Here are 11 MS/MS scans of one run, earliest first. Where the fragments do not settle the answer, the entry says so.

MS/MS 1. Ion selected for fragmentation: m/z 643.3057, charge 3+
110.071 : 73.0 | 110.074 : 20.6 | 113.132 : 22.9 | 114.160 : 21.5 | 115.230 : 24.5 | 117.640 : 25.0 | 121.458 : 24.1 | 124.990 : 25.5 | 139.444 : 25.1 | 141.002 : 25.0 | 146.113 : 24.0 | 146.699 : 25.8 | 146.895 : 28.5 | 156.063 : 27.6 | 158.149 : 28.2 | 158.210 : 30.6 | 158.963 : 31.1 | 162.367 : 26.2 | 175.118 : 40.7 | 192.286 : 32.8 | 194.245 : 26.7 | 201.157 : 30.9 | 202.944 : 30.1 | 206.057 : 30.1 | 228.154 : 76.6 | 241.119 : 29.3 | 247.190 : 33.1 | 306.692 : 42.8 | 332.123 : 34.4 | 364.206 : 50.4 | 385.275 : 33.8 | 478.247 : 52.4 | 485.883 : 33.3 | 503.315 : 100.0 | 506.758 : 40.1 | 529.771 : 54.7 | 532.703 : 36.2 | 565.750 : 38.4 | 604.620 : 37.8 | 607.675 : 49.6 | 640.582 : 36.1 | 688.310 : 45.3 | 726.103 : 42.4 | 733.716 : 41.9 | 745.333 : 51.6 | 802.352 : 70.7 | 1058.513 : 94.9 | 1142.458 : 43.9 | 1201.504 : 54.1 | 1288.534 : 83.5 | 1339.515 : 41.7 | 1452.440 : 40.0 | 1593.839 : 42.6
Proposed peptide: [TMTpro]-PTHSGGGGGGGGGGGGGGGGGGR
Match confidence: very likely
Next best: nothing close
Molecular formula: C68[13C]7H119N29[15N]2O29
Peak annotations:
110.071 → H immonium
175.118 → y1
364.206 → b4^2
478.247 → b8^2
503.315 → b2
506.758 → b9^2
688.310 → y10
745.333 → y11
802.352 → y12
1201.504 → y19
1288.534 → y20

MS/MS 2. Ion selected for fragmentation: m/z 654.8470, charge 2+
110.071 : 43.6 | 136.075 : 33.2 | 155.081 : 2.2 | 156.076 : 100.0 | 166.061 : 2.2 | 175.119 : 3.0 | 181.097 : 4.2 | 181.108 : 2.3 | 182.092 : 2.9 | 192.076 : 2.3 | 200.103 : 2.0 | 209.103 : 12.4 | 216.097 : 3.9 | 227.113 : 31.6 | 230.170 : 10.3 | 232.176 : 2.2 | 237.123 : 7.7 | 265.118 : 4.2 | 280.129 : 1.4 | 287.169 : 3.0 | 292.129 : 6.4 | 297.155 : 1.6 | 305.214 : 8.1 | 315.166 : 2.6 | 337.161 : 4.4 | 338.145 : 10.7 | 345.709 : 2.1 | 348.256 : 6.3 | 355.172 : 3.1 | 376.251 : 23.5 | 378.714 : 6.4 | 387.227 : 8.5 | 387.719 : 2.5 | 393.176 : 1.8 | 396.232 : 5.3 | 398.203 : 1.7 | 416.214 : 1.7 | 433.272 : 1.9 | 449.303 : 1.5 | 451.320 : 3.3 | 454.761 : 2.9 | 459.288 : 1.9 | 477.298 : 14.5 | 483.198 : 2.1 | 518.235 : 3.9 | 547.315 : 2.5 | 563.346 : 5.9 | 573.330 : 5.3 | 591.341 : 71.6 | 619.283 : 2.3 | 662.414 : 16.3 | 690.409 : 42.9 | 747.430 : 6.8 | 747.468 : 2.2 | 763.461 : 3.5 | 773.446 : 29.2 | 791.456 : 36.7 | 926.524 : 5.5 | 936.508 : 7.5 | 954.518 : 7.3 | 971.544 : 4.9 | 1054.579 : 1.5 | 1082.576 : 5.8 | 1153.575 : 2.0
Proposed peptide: [TMTpro]-ATNVTYQAH
Match confidence: near certain
Next best: nothing close
Molecular formula: C51[13C]7H90N14[15N]2O18
Peak annotations:
110.071 → H immonium
136.075 → Y immonium
156.076 → y1
200.103 → internal QA
209.103 → y2-H2O
216.097 → internal TN
227.113 → y2
237.123 → internal TY-CO
265.118 → internal TY
292.129 → internal YQ
297.155 → internal TNV-H2O
305.214 → cleaved tag
315.166 → internal TNV
337.161 → y3-H2O
338.145 → y3-NH3
348.256 → a1
355.172 → y3
376.251 → b1
393.176 → internal TYQ
416.214 → internal TNVT
449.303 → a2
459.288 → b2-H2O
477.298 → b2
518.235 → y4
563.346 → a3
573.330 → b3-H2O
591.341 → b3
619.283 → y5
662.414 → a4
690.409 → b4
763.461 → a5
773.446 → b5-H2O
791.456 → b5
926.524 → a6
936.508 → b6-H2O
954.518 → b6
1054.579 → a7
1082.576 → b7

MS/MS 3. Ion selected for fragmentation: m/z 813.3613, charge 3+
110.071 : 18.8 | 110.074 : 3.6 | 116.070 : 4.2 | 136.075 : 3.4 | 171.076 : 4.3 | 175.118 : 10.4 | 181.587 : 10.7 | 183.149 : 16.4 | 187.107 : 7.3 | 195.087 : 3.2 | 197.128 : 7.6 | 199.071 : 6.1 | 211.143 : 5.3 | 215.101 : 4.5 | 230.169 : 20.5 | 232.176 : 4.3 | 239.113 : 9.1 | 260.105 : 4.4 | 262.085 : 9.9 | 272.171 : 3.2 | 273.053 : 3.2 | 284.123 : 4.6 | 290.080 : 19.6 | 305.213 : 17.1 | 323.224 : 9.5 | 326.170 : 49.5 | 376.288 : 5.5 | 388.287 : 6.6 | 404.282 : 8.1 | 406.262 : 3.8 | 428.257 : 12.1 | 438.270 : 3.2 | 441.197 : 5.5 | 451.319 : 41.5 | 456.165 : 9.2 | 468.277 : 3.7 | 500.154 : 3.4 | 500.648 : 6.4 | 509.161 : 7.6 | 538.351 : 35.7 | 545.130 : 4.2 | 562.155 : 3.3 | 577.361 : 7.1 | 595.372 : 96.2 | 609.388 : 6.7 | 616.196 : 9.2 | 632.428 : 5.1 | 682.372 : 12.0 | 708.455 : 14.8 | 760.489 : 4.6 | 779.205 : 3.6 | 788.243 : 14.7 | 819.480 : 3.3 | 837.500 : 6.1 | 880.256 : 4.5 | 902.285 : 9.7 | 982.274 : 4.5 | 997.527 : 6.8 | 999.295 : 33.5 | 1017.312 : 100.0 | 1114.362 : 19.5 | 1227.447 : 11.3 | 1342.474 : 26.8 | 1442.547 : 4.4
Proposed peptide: HTGC[Carbamidomethyl]C[Carbamidomethyl]GDNDPIDVC[Carbamidomethyl]EIGSK[TMTpro]
Match confidence: near certain
Next best: nothing close
Molecular formula: C91[13C]7H157N27[15N]2O37S3
Peak annotations:
110.071 → H immonium
183.149 → internal PI-CO
187.107 → internal DV-CO
211.143 → internal PI
215.101 → internal DV
239.113 → b2
260.105 → internal VC[Carbamidomethyl]
262.085 → internal C[Carbamidomethyl]E-CO
290.080 → internal C[Carbamidomethyl]E
305.213 → cleaved tag
326.170 → internal DPI
441.197 → internal DPID
451.319 → y1
456.165 → b4
500.154 → b9-H2O^2
500.648 → b9-NH3^2
509.161 → b9^2
538.351 → y2
577.361 → y3-H2O
595.372 → y3
616.196 → b5
708.455 → y4
788.243 → b7
819.480 → y5-H2O
837.500 → y5
902.285 → b8
997.527 → y6
999.295 → b9-H2O
1017.312 → b9
1114.362 → b10
1227.447 → b11
1342.474 → b12

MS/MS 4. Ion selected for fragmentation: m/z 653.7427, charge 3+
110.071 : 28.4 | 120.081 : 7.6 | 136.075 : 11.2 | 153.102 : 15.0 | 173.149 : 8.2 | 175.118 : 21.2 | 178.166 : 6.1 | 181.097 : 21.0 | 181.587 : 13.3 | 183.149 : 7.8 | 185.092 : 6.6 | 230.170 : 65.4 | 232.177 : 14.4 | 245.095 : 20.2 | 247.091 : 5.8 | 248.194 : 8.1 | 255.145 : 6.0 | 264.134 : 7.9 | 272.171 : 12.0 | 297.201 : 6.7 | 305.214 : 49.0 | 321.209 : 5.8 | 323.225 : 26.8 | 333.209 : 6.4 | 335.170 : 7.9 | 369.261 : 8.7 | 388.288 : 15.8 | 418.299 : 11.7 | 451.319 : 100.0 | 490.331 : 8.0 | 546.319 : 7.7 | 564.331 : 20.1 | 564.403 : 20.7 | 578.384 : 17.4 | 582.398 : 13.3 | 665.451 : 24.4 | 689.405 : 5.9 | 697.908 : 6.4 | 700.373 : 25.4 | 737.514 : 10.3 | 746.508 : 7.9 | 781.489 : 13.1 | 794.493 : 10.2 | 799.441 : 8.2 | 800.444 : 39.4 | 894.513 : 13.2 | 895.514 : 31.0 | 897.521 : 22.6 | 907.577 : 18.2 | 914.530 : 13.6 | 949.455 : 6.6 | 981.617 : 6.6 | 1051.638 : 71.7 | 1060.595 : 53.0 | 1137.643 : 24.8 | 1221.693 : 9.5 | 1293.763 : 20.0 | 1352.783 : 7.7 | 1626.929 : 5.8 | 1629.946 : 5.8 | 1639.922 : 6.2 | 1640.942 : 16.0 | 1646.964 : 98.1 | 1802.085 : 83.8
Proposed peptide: [TMTpro]-K[TMTpro]AQDIETLK[TMTpro] at M+1
Match confidence: near certain
Next best: nothing close
Molecular formula: C69[13C]21H155N15[15N]6O25
Peak annotations:
305.214 → cleaved tag
369.261 → b1^2
451.319 → y1
564.403 → y2
665.451 → y3
697.908 → b7^2
737.514 → b1
794.493 → y4
907.577 → y5
1051.638 → b4
1221.693 → y8
1293.763 → b6

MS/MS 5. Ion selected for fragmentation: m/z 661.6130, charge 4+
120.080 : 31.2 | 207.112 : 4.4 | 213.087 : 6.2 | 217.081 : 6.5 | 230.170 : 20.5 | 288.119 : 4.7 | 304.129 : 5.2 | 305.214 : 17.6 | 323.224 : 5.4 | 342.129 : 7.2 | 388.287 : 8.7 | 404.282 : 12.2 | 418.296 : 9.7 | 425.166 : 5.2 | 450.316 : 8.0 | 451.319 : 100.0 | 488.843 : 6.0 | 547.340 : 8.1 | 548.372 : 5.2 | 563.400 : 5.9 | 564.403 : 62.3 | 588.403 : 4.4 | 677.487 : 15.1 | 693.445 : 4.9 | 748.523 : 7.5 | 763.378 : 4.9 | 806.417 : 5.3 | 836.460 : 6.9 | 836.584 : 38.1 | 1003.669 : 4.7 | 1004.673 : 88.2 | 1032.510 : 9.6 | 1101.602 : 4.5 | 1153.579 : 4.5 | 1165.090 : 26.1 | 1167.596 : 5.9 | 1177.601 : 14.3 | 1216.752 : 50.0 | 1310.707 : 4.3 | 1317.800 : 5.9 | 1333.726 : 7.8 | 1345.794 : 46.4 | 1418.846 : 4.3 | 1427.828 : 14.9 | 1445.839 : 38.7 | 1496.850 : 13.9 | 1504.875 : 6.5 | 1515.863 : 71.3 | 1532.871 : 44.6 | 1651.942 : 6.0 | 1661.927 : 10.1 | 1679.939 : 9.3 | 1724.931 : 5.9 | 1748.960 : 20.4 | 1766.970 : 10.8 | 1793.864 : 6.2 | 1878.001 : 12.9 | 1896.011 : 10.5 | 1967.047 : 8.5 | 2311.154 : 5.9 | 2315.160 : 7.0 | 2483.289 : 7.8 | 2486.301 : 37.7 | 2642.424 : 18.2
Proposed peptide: [TMTpro]-IDDDK[TMTpro]DGFVTVDELK[TMTpro] with a sodium ion in place of a proton (+21.982 Da) (unlocalised)
Match confidence: toss-up
Next best: nothing close
Peak annotations:
120.080 → F immonium
305.214 → cleaved tag
418.296 → b1
451.319 → y1
564.403 → y2
693.445 → y3
763.378 → b4
1310.707 → b6
1333.726 → y9

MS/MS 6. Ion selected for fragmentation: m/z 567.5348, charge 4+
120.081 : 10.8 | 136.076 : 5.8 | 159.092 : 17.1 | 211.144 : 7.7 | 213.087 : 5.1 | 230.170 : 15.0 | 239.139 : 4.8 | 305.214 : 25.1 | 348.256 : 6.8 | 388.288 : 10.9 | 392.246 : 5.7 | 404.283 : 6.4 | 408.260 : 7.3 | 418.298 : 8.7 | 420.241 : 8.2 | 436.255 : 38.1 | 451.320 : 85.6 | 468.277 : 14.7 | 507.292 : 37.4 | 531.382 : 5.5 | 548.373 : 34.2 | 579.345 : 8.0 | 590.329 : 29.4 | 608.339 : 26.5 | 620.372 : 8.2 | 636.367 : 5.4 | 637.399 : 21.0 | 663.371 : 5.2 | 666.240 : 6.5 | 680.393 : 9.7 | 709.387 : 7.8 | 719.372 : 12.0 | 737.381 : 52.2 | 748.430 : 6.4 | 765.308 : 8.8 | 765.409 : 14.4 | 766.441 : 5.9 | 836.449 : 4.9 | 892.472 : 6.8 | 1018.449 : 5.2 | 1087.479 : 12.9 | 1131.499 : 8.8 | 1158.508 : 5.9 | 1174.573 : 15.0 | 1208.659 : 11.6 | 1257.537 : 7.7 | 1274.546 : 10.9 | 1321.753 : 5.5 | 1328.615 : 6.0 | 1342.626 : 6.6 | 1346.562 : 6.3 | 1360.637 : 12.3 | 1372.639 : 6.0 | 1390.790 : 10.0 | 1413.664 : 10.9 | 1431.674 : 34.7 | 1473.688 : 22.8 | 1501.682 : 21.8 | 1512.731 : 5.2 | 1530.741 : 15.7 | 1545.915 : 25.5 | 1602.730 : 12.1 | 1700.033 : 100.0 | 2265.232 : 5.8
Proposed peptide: [TMTpro]-MATEVAADALGEEWK[TMTpro] plus a calcium ion in place of two protons (+37.947 Da), site not determined
Match confidence: very likely
Next best: nothing close
Peak annotations:
159.092 → W immonium
305.214 → cleaved tag
408.260 → a1
436.255 → b1
451.320 → y1
507.292 → b2
590.329 → b3-H2O
608.339 → b3
620.372 → y2-NH3
637.399 → y2
709.387 → a4
719.372 → b4-H2O
737.381 → b4
748.430 → y3-H2O
766.441 → y3
836.449 → b5
1131.499 → b8
1342.626 → y9-H2O
1360.637 → y9
1372.639 → b11
1413.664 → y10-H2O
1431.674 → y10
1473.688 → a12
1501.682 → b12
1512.731 → y11-H2O
1530.741 → y11

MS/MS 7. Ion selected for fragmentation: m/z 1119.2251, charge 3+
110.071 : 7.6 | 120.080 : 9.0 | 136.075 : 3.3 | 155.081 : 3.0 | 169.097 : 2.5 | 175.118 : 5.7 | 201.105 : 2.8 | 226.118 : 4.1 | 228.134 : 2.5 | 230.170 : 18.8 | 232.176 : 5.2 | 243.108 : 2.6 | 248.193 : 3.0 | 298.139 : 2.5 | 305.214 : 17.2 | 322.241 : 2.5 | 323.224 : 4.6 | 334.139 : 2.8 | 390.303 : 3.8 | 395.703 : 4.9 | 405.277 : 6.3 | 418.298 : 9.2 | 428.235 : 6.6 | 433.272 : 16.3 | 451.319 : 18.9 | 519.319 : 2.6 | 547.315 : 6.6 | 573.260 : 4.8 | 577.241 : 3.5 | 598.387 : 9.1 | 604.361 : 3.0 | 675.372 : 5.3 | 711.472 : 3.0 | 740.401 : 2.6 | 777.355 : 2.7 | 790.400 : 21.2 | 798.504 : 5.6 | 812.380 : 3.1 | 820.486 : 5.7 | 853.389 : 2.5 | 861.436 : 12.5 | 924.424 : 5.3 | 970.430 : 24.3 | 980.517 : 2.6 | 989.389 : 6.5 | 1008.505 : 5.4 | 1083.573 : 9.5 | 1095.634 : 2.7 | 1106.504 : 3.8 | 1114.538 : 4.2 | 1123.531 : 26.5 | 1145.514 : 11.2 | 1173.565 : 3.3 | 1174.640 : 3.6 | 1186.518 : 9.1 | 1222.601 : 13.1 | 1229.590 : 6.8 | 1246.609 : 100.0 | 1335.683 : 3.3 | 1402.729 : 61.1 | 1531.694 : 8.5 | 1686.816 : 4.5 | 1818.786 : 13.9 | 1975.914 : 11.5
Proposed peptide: [TMTpro]-QNQDAFDVIITDSSDPMGPAESLFK[TMTpro] with a sodium ion in place of a proton (+21.982 Da); the site is not settled
Match confidence: very likely
Next best: nothing close
Peak annotations:
120.080 → F immonium
226.118 → internal GPA
298.139 → internal PAE
305.214 → cleaved tag
334.139 → internal DAF
405.277 → a1
433.272 → b1
451.319 → y1
519.319 → a2
547.315 → b2
598.387 → y2
675.372 → b3
711.472 → y3
790.400 → b4
798.504 → y4
861.436 → b5
980.517 → a6
1008.505 → b6
1095.634 → y7
1106.504 → b7-NH3
1123.531 → b7
1222.601 → b8
1335.683 → b9
1686.816 → b12
1975.914 → b15

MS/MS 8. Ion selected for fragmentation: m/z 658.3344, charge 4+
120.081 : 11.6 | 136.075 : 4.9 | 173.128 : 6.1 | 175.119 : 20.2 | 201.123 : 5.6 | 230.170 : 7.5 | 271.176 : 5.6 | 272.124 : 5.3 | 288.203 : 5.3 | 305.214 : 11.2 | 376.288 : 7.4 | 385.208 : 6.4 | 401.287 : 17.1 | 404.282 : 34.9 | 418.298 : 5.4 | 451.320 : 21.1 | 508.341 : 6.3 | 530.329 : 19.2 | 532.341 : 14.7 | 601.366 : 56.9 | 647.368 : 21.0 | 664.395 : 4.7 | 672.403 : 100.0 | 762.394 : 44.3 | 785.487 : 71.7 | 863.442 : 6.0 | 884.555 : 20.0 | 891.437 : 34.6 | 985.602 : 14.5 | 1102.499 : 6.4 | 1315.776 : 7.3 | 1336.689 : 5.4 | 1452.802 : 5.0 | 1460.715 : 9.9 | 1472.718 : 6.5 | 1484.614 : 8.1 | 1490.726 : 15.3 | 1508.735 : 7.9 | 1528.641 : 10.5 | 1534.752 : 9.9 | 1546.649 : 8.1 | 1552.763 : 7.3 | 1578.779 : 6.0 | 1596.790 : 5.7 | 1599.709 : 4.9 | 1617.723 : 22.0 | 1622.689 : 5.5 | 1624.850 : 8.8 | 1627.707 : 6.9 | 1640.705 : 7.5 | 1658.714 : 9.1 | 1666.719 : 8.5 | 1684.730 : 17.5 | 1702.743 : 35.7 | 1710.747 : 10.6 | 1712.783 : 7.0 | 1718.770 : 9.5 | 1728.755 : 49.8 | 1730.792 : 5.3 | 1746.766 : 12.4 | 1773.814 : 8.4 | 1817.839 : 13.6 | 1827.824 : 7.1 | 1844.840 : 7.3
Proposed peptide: [TMTpro]-VQDDEVGDGTTSVTVLAAELLR + a calcium ion in place of two protons (+37.947 Da) (site open)
Match confidence: very likely
Next best: nothing close
Peak annotations:
173.128 → internal VT-CO
175.119 → y1
201.123 → internal VT
271.176 → y2-NH3
272.124 → internal AAE
288.203 → y2
305.214 → cleaved tag
376.288 → a1
385.208 → internal LAAE
401.287 → y3
404.282 → b1
530.329 → y4
532.341 → b2
601.366 → y5
647.368 → b3
672.403 → y6
762.394 → b4
785.487 → y7
863.442 → a5
884.555 → y8
891.437 → b5
985.602 → y9
1528.641 → b12-H2O
1546.649 → b12
1627.707 → b13-H2O
1718.770 → a14
1728.755 → b14-H2O
1746.766 → b14
1827.824 → b15-H2O

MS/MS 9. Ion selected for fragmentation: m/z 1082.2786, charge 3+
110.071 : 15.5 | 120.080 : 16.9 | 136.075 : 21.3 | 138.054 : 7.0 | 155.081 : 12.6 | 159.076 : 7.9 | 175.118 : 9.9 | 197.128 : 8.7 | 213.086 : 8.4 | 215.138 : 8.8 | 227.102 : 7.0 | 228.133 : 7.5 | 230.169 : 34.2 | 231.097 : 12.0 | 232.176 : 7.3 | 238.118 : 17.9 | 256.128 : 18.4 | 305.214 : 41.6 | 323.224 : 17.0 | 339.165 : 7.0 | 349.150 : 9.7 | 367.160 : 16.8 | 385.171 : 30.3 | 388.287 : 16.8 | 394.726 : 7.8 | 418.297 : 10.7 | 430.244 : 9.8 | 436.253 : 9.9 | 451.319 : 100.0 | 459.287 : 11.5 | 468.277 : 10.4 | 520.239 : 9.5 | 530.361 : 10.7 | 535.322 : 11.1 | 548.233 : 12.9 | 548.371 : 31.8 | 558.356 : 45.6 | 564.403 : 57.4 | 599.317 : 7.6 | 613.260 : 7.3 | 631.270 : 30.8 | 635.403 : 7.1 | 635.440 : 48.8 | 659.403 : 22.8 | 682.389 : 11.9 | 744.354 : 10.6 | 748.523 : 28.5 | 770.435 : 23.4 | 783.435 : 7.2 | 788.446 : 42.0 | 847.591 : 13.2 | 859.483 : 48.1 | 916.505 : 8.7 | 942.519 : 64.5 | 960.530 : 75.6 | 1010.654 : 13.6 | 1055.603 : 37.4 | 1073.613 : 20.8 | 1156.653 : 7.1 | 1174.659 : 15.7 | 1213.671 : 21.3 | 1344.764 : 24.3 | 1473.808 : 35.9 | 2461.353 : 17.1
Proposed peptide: [TMTpro]-PGVTEATITGLEPGTEYTIYVIALK[TMTpro]
Match confidence: near certain
Next best: nothing close
Molecular formula: C137[13C]14H244N28[15N]4O45
Peak annotations:
136.075 → Y immonium
155.081 → internal PG
159.076 → internal TG
197.128 → internal TI-H2O
213.086 → internal TE-H2O
215.138 → internal TI
227.102 → internal EP
231.097 → internal TE
238.118 → internal PGT-H2O
256.128 → internal PGT
305.214 → cleaved tag
385.171 → internal EPGT
451.319 → y1
459.287 → b2
530.361 → a3
548.233 → internal PGTEY
558.356 → b3
564.403 → y2
635.440 → y3
659.403 → b4
748.523 → y4
770.435 → b5-H2O
788.446 → b5
847.591 → y5
859.483 → b6
942.519 → b7-H2O
960.530 → b7
1010.654 → y6
1055.603 → b8-H2O
1073.613 → b8
1156.653 → b9-H2O
1174.659 → b9
1213.671 → b10-H2O
1344.764 → b11
1473.808 → b12

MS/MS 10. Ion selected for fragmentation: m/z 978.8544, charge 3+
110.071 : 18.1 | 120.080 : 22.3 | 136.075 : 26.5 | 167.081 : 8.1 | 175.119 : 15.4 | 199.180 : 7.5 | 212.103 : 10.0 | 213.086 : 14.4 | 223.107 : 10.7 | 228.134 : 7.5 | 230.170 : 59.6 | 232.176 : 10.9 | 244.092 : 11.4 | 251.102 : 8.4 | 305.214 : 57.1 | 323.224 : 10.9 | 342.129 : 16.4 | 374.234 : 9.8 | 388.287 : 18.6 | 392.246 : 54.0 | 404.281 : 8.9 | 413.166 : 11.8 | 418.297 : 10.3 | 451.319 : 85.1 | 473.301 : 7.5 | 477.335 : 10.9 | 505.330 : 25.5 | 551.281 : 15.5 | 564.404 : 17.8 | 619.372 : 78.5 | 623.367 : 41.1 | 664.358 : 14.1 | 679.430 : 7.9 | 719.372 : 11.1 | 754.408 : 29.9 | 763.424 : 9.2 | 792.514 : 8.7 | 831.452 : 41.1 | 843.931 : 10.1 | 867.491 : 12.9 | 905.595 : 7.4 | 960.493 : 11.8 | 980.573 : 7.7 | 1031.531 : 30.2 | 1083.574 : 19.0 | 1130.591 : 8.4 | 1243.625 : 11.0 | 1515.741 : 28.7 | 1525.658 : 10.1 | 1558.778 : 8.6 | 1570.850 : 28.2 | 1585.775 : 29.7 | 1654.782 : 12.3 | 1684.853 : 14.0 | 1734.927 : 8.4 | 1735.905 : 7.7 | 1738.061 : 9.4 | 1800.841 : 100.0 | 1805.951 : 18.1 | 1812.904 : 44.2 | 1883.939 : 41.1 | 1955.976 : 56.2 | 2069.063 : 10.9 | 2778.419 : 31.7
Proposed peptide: unidentified

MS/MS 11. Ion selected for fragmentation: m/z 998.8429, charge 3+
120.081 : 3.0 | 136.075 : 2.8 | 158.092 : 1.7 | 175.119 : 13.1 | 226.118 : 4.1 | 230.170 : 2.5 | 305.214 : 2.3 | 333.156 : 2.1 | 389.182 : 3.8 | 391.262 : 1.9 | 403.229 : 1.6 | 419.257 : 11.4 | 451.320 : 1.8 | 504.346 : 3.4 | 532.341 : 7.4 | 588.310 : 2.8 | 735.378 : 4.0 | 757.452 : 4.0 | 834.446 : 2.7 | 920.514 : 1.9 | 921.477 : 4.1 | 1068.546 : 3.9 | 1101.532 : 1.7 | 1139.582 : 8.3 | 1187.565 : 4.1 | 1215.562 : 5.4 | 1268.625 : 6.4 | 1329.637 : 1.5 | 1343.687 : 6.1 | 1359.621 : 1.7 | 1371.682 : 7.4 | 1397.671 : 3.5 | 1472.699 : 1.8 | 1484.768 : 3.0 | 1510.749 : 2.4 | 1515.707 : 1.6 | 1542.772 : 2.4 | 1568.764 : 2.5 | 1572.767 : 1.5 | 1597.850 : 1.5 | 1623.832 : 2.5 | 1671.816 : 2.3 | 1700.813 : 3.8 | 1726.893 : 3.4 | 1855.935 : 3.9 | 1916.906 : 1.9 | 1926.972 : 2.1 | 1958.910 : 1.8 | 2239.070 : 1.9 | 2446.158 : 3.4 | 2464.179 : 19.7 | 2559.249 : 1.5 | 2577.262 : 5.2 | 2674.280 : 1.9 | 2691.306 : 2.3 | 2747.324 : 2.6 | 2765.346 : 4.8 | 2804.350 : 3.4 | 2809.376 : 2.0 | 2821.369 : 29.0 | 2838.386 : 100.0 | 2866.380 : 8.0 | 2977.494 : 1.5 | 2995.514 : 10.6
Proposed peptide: [TMTpro]-NLPQYVSNELLEEAFSVFGQVER with a sodium ion in place of a proton (+21.982 Da); the site is not settled
Match confidence: very likely
Next best: nothing close
Peak annotations:
120.081 → F immonium
136.075 → Y immonium
158.092 → y1-NH3
175.119 → y1
305.214 → cleaved tag
333.156 → internal FGQ
389.182 → internal PQY
391.262 → a1
403.229 → y3
419.257 → b1
504.346 → a2
532.341 → b2
588.310 → y5
735.378 → y6
757.452 → b4
834.446 → y7
920.514 → b5
921.477 → y8
1068.546 → y9
1139.582 → y10
1268.625 → y11
1343.687 → a9
1371.682 → b9
1397.671 → y12
1484.768 → b10
1510.749 → y13
1597.850 → b11
1623.832 → y14
1726.893 → b12
1855.935 → b13
1926.972 → b14
1958.910 → y17-NH3
2446.158 → y21-NH3
2559.249 → y22-NH3

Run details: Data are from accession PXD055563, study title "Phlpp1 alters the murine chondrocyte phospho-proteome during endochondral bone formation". organism=Mus musculus. Conditions of this sample: material: chondrocytes; extract: total protein (unenriched); fraction: 09. Protease for the digest: trypsin. Source instrument: Orbitrap Fusion Lumos.